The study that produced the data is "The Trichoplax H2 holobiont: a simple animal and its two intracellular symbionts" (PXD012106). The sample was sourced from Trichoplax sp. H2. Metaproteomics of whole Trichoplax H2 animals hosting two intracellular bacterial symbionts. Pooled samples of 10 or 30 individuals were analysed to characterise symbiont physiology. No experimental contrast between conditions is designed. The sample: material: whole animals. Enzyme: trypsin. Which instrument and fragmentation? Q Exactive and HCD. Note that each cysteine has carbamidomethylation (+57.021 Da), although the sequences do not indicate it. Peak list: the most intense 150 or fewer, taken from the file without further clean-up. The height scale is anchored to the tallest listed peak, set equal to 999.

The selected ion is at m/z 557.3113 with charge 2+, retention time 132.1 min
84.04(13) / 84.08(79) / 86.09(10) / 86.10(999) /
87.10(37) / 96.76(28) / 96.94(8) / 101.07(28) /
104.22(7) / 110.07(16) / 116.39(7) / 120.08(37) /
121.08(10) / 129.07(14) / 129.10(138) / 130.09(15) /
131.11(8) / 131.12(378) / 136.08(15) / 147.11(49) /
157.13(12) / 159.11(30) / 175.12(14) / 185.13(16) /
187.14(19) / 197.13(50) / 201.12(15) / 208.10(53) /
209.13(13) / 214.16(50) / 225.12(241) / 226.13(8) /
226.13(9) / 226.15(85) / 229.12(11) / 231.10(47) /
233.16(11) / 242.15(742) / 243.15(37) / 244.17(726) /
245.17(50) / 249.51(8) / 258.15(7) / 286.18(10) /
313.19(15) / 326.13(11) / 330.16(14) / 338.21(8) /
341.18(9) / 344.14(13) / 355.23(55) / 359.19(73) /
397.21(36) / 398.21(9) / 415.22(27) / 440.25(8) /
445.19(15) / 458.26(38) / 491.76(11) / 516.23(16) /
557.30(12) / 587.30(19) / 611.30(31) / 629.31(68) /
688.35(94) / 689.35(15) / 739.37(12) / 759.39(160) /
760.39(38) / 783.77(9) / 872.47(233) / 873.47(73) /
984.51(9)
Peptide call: LQIATEVDPK - secure, 99%
Modified residues: none | Elemental formula: C49H84N12O17 | Monoisotopic mass: 1112.6077 Da | Precursor mass error: +0.3 ppm | Intensity explained: 82% | Cleavages seen: 8 of 9 | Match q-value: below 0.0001 | Precursor neutral mass: 1112.608 Da | Stretches of unproven order: L1-Q2
Annotated peaks: Imm-L/I (86.10) | b2 (242.15) | y2 (244.17) | b2-NH3 (225.12) | y8 (872.47) | y7 (759.39) | y1-H2O (129.10) | y6 (688.35) | y2-H2O (226.15) | Imm-K-NH3 (84.08) | y3 (359.19) | y8 iso1 (873.47) | b3 (355.23) | y2 iso1 (245.17) | a2 (214.16) | y1 (147.11) | int(TE) (231.10) | y7 iso1 (760.39) | y4 (458.26) | b2 iso1 (243.15) | Imm-L/I iso1 (87.10) | Imm-Q (101.07) | int(IATE) (415.22) | y5 (587.30) | int(IA) (185.13) | y6 iso1 (689.35) | y1-NH3 (130.09) | int(QIA) (313.19) | int(EV-CO) (201.12) | int(TEVD) (445.19) | int(TEV) (330.16) | Imm-E-H2O (84.04) | int(EVD) (344.14) | int(IA-CO) (157.13) | int(EV) (229.12) | y9-H2O 2+ (491.76) | int(EVD-H2O) (326.13) | int(IAT) (286.18) | y3-H2O (341.18) | b3-NH3 (338.21) | b2-NH3 iso1 (226.13) | y4-H2O (440.25)